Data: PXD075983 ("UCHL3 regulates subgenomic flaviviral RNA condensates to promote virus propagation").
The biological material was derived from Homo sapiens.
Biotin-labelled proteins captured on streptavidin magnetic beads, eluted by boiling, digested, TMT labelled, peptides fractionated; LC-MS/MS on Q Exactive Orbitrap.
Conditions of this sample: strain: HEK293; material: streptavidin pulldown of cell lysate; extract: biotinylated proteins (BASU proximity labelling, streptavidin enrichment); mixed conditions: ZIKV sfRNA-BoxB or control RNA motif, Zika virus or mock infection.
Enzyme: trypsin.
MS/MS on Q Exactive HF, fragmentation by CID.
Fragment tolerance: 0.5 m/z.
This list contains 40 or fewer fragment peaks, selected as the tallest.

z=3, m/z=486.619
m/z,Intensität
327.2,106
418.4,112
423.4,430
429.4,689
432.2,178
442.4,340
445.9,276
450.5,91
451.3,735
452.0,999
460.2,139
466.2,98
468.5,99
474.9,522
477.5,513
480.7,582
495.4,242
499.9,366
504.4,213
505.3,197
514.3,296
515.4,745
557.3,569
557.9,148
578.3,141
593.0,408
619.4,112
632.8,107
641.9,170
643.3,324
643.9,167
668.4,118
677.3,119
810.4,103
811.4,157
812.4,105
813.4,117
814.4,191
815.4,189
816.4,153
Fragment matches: 451.3: y1; 429.4: y6^3+; 480.7: precursor-H2O^3+; 557.3: y4^2+; 593.0: y5^2+; 499.9: y3^2+; 442.4: y2^2+; 643.3: y6^2+; 495.4: b7-H2O^2+; 504.4: b7^2+; 460.2: b5; 327.2: b4-H2O
Proposed peptide: TATADDK[+304.2071]K[+304.2071] (confidence 99%)
Modifications: a TMTpro tag on K7 and a TMTpro tag on K8
Theoretical neutral mass: 1456.8383 Da
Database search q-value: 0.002
Measured neutral mass: 1456.835 Da